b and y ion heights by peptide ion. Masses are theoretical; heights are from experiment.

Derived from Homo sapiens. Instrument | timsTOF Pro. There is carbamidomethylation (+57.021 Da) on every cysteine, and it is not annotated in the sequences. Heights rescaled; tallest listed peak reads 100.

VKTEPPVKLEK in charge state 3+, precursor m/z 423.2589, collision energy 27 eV
<329.2183, 94> (b3)
<389.2395, 77> (y3)
<405.7578, 67> (y7++)
<517.3344, 61> (y4)
<555.3137, 59> (b5)
<584.8505, 76> (y10++)
<616.4028, 72> (y5)
<652.3665, 100> (b6)
<713.4556, 62> (y6)
<810.5084, 90> (y7)

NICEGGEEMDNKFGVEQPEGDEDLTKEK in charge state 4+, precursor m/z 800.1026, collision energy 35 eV
<228.1343, 28> (b2)
<309.6947, 26> (y5++)
<388.1649, 29> (b3)
<404.2504, 33> (y3)
<431.7295, 34> (y7++)
<505.2980, 50> (y4)
<517.2075, 38> (b4)
<517.7537, 51> (y9++)
<574.2290, 48> (b5)
<582.2750, 23> (y10++)
<618.3821, 100> (y5)
<630.8013, 96> (y11++)
<631.2504, 35> (b6)
<694.8306, 24> (y12++)
<733.4091, 90> (y6)
<759.3519, 41> (y13++)
<760.2930, 26> (b7)
<762.8083, 13> (b13++)
<791.3190, 20> (b14++)
<837.3969, 54> (y15++)
<862.4517, 66> (y7)
<889.3356, 9> (b8)
<905.3746, 26> (b16++)
<910.9311, 21> (y16++)
<969.4039, 21> (b17++)
<974.9786, 30> (y17++)
<977.4786, 38> (y8)
<1020.3761, 32> (b9)
<1032.0000, 25> (y18++)
<1034.5000, 36> (y9)
<1089.5134, 36> (y19++)
<1135.4031, 9> (b10)
<1155.0337, 32> (y20++)
<1163.5426, 19> (y10)
<1249.4459, 25> (b11)
<1260.5955, 22> (y11)
<1341.0978, 25> (y24++)
<1388.6539, 11> (y12)
<1397.5764, 29> (b25++)
<1405.6191, 23> (y25++)

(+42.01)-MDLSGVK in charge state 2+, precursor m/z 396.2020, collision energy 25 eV
<246.1812, 16> (y2)
<303.2027, 48> (y3)
<390.2347, 36> (y4)
<402.1693, 33> (b3)
<503.3188, 100> (y5)
<618.3457, 75> (y6)

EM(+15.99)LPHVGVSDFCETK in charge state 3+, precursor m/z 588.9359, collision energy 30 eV
<248.1605, 100> (y2)
<277.0853, 48> (b2)
<342.6547, 55> (y5++)
<377.2031, 36> (y3)
<390.1693, 34> (b3)
<443.6842, 23> (y7++)
<487.2221, 54> (b4)
<493.2184, 93> (y8++)
<537.2337, 99> (y4)
<571.2634, 38> (y10++)
<624.2810, 64> (b5)
<639.7928, 42> (y11++)
<684.3021, 60> (y5)
<688.3192, 62> (y12++)
<744.8612, 74> (y13++)
<799.3291, 51> (y6)
<886.3611, 81> (y7)
<985.4295, 32> (y8)
<1042.4509, 51> (y9)
<1081.4983, 60> (b10)
<1141.5194, 34> (y10)
<1278.5784, 48> (y11)

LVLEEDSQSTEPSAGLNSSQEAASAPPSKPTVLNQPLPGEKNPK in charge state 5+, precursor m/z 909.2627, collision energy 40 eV
<213.1598, 30> (b2)
<244.1656, 62> (y2)
<326.2438, 26> (b3)
<358.2085, 29> (y3)
<385.2138, 37> (y7++)
<455.2864, 44> (b4)
<486.3035, 25> (y4)
<490.2822, 39> (y9++)
<584.3290, 24> (b5)
<615.3461, 27> (y5)
<667.8750, 49> (y12++)
<672.3675, 33> (y6)
<699.3560, 16> (b6)
<769.4203, 100> (y7)
<786.3880, 31> (b7)
<880.5069, 24> (y16++)
<882.5043, 23> (y8)
<914.4465, 33> (b8)
<924.0229, 44> (y17++)
<972.5493, 18> (y18++)
<979.5571, 32> (y9)
<1001.4786, 28> (b9)
<1021.0757, 37> (y19++)
<1100.1102, 39> (y21++)
<1102.5262, 28> (b10)
<1135.6288, 32> (y22++)
<1171.1473, 29> (y23++)
<1221.6586, 10> (y11)
<1231.5688, 29> (b11)
<1334.7427, 5> (y12)
<1486.6908, 28> (b14)

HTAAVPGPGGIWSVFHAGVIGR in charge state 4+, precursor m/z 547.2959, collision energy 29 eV
<345.2245, 25> (y3)
<355.2088, 35> (y7++)
<366.1954, 25> (b8++)
<381.1881, 64> (b4)
<428.7430, 84> (y8++)
<444.2929, 30> (y4)
<480.2565, 100> (b5)
<501.3144, 53> (y5)
<572.3515, 69> (y6)
<577.3093, 27> (b6)
<614.8329, 31> (y11++)
<634.3307, 48> (b7)
<699.8857, 55> (y13++)
<709.4104, 28> (y7)
<728.3964, 65> (y14++)
<776.9228, 20> (y15++)
<845.4265, 36> (b10)
<856.4788, 30> (y8)
<955.5472, 25> (y9)
<1042.5792, 32> (y10)
<1228.6586, 17> (y11)
<1398.7640, 21> (y13)